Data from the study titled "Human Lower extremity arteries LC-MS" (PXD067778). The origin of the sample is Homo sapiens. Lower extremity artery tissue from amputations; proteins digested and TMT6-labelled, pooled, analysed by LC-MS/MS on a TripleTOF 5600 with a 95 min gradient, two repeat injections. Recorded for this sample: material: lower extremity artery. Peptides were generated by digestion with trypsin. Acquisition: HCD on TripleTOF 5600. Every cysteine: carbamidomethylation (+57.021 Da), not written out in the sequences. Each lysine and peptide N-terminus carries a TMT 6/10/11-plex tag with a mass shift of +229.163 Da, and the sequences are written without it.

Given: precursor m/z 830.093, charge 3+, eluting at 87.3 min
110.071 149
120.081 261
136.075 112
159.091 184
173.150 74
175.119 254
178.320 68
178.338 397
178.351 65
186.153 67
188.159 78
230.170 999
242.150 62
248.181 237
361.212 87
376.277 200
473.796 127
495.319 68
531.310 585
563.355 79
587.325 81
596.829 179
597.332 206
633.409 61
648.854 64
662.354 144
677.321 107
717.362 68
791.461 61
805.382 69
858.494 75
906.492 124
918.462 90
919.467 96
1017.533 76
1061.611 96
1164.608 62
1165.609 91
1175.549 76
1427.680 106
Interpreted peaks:
230.170	whole tag
531.310	b_5++
120.081	immonium F
175.119	y_1
597.332	b_6++ M+1
159.091	immonium W
596.829	b_6++
662.354	b_7++
473.796	b_4++
677.321	y_5
1061.611	b_5
919.467	y_7 M+1
1165.609	y_9 M+1
918.462	y_7
361.212	b_1
1017.533	y_8
805.382	y_6
1164.608	y_9
Sequence: MKIDDMMFVLQGQWMR with an M+1 precursor
Assignment confidence: fair
Measured neutral mass: 2487.257 Da (M+1 peak)